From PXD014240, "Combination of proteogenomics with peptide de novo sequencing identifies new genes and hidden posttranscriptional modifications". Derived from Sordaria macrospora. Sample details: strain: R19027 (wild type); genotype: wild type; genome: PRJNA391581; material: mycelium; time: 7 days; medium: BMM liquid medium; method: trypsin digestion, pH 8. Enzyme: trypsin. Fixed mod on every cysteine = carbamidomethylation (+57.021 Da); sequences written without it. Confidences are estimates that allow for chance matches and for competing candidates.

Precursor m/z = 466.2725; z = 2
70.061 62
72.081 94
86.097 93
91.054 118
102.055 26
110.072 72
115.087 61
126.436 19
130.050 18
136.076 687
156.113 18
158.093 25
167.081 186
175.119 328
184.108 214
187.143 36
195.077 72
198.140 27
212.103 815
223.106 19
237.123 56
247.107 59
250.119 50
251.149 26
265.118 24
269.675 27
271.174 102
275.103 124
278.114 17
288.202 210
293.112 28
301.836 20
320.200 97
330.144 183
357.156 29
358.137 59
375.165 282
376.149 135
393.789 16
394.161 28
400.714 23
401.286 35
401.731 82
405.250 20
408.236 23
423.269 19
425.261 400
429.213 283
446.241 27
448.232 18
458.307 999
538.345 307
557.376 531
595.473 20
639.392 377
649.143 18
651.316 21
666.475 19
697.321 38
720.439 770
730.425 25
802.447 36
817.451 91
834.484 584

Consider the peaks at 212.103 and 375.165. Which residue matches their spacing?
Measured gap 163.062 versus residue mass 163.063: a match to tyrosine (Y).

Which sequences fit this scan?
* PNYVGILR - almost certain, 99%

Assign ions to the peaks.
- 72.081: imm V
- 86.097: imm L/I
- 136.076: imm Y
- 158.093: y1-17
- 175.119: y1
- 184.108: a2
- 195.077: b2-17
- 212.103: b2
- 250.119: int(NY-28)
- 271.174: y2-17
- 278.114: int(NY)
- 288.202: y2
- 357.156: b3-18
- 358.137: b3-17
- 375.165: b3
- 401.286: y3
- 458.307: y4
- 557.376: y5
- 720.439: y6
- 817.451: y7-17
- 834.484: y7

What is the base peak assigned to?
m/z 458.307 is due to y4, that is, the last 4 residues (GILR), charge 1+.